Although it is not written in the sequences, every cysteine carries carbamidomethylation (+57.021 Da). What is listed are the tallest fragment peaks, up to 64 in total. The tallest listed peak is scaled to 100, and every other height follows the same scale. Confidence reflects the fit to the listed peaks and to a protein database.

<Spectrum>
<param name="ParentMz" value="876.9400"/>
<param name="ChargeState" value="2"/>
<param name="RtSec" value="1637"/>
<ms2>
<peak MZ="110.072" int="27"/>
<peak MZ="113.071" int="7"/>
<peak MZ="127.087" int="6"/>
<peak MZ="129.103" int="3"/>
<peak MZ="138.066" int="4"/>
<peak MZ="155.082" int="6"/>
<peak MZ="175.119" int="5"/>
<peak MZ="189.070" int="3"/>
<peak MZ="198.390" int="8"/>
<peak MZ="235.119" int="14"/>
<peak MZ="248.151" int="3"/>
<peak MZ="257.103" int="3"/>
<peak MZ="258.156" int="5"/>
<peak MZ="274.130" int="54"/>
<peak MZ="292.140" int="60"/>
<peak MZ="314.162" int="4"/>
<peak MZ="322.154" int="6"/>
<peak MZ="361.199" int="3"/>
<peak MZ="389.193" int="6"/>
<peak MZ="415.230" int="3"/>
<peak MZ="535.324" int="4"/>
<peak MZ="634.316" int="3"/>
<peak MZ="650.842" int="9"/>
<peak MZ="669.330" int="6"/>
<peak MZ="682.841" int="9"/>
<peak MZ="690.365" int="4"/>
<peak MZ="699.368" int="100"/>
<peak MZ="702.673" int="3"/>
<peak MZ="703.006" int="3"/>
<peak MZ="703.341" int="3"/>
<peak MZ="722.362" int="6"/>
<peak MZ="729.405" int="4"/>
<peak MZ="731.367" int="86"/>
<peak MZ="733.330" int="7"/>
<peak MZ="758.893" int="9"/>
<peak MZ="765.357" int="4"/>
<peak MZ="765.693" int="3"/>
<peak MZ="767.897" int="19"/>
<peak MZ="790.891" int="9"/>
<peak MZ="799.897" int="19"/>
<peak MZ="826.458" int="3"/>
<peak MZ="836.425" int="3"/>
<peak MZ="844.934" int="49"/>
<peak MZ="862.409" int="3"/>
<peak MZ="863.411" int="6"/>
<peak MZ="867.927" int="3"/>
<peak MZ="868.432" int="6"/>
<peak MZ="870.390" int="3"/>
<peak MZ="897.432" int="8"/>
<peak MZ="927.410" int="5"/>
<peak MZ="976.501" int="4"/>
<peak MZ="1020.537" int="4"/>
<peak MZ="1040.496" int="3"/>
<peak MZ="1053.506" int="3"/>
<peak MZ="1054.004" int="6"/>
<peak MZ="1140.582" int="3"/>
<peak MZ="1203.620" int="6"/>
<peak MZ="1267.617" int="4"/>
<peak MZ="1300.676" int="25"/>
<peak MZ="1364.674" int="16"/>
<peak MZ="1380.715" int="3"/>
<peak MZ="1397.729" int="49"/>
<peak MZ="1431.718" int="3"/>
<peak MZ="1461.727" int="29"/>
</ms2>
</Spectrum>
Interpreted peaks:
  699.368 y14-CH4SO++
  731.367 y14++
  292.140 b3+
  274.130 b3-H2O+
  844.934 prec-CH4SO++
  1397.729 y14-CH4SO+
  1461.727 y14+
  110.072 H immonium
  1300.676 y13-CH4SO+
  799.897 y15++
  767.897 y15-CH4SO++
  1364.674 y13+
  235.119 internal PH
  790.891 y15-H2O++
  650.842 y13-CH4SO++
  682.841 y13++
  733.330 y6+
  863.411 y8-CH4SO+
  722.362 y14-H2O++
  322.154 y2+
  669.330 y6-CH4SO+
  389.193 b4+
  1203.620 y12-CH4SO+
  868.432 prec-H2O++ isotope
  127.087 a2+
  155.082 b2+
  258.156 y2-CH4SO+
  175.119 y1+
  927.410 y8+
  1267.617 y12+
  1020.537 b11+
  976.501 y9-CH4SO+
  535.324 internal PPGGLL
  867.927 prec-H2O++
  870.390 y7+
  826.458 b9+
  361.199 a4+
  1040.496 y9+
  1431.718 b15+
  634.316 y12++
Possible identities:
* GPHPPGGLLGHGPQEM(ox)R, 99%
Modified residues: oxidation on M16
Elemental formula: C75H117N25O22S
Error: +7.3 ppm
Bond coverage: 10 of 16
From protein: pre-mRNA 3' end processing protein WDR33 (WDR33, Q9C0J8)
Order taken from the database: G1-P2, G6-L8, G12-E15

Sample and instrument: Derived from Homo sapiens. The sample: strain: HEK293; material: cells; fraction: 04. Proteins were cut into peptides with trypsin. For these spectra the fragmentation method was HCD.